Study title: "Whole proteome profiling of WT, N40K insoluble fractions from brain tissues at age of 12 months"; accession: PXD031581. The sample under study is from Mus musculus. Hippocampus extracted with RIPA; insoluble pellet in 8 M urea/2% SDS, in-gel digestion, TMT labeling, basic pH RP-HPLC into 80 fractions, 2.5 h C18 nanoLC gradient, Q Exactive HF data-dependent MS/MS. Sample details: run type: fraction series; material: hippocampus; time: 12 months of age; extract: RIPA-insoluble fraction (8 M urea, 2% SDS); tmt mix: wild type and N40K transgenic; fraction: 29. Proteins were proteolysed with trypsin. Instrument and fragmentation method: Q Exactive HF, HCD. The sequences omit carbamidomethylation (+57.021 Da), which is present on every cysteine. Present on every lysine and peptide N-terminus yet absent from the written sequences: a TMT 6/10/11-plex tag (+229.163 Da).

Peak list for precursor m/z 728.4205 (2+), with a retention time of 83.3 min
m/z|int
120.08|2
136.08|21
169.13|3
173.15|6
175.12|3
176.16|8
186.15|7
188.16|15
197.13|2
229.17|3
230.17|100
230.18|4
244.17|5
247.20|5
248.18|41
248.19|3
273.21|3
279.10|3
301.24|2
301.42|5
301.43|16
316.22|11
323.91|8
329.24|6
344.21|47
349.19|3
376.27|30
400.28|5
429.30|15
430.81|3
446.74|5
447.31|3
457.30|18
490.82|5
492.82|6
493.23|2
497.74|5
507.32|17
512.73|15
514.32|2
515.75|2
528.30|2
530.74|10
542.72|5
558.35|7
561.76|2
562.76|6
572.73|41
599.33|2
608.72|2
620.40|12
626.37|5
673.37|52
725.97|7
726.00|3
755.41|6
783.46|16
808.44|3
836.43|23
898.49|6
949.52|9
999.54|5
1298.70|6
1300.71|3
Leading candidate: VQLVS(ph)IMK (tentative, 45%)
Measured neutral mass: 1454.826 Da
Fragment annotation: 230.17 intact tag | 301.24 a1 | 329.24 b1 | 376.27 y1 | 429.30 a2 | 457.30 b2 | 507.32 y2 | 620.40 y3